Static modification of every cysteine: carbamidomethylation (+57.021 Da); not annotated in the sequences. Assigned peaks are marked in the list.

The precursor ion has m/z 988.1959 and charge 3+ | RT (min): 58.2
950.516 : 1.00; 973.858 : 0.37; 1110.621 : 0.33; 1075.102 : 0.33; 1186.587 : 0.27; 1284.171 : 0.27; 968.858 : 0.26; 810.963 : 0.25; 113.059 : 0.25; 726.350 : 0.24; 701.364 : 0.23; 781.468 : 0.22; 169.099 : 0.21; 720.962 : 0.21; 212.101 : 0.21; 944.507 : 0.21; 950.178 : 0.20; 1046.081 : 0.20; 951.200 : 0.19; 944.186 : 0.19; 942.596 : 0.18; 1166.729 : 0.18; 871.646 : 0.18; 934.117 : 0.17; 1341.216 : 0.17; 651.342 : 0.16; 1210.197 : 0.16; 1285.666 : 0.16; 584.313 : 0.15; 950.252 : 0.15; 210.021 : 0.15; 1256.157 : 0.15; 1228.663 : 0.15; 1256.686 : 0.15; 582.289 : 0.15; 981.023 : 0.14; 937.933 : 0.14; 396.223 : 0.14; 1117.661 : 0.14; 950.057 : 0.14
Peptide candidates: no reliable match
Neutral mass: 2961.566 Da

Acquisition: Derived from Homo sapiens. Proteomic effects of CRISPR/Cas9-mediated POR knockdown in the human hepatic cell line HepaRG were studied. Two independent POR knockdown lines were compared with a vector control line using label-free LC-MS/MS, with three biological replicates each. Sample conditions: strain: HepaRG; material: differentiated HepaRG cells; genotype: vector control. Digest: trypsin. Mass spectrometer: 6550 iFunnel Q-TOF LC/MS.